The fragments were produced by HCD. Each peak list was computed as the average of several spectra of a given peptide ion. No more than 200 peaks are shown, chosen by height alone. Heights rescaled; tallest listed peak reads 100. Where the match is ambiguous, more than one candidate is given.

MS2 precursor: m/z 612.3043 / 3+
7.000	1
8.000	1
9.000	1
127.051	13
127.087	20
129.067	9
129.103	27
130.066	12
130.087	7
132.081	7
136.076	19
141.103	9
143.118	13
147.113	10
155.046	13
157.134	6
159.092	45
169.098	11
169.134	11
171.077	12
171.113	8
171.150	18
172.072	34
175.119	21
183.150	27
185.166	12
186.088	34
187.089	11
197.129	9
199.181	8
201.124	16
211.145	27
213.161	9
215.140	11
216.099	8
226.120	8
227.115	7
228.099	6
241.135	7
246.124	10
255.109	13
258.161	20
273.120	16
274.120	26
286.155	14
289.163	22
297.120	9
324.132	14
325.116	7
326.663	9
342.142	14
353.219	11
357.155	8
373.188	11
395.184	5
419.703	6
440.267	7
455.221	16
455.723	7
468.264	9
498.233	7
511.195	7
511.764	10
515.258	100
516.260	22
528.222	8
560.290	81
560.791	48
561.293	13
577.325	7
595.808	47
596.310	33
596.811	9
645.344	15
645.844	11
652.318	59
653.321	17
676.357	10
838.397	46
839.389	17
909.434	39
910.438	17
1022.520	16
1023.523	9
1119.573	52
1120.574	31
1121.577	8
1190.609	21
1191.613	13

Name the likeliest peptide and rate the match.
1) GNTSWVAPLAWHPENR | 99%

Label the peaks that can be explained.
141.103 internal AP-CO, 143.118 internal VA-CO, 155.046 b2-NH3, 159.092 W immonium, 169.098 internal AP, 171.113 internal VA, 172.072 b2, 175.119 y1, 183.150 internal PL-CO, 211.145 internal PL, 216.099 internal NT, 246.124 internal SW-CO, 255.109 b3-H2O, 258.161 internal WV-CO, 273.120 b3, 274.120 internal SW, 286.155 internal WV, 289.163 y2, 326.663 y5++, 342.142 b4-H2O, 353.219 internal APLA, 373.188 internal SWV, 395.184 internal AWH, 419.703 y6++, 455.221 y7++, 455.723 y7++ 13C, 468.264 internal PLAW, 498.233 y4-NH3, 511.764 y8++, 515.258 y4, 516.260 y4 13C, 528.222 b5-H2O, 560.290 y9++, 560.791 y9++ 13C, 561.293 y9++ 13C2, 595.808 y10++, 596.310 y10++ 13C, 596.811 y10++ 13C2, 645.344 y11++, 645.844 y11++ 13C, 652.318 y5, 653.321 y5 13C, 838.397 y6, 839.389 y6 13C, 909.434 y7, 910.438 y7 13C, 1022.520 y8, 1023.523 y8 13C, 1119.573 y9, 1120.574 y9 13C, 1121.577 y9 13C2, 1190.609 y10, 1191.613 y10 13C

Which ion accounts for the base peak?
At m/z 515.258: y4, corresponding to the last 4 residues (PENR), charge 1+.

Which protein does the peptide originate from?
Exodeoxyribonuclease I (sbcB, P04995), residues 241 to 256.

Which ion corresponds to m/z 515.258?
m/z 515.258 is assigned as y4, that is, the last 4 residues (PENR), charge 1+.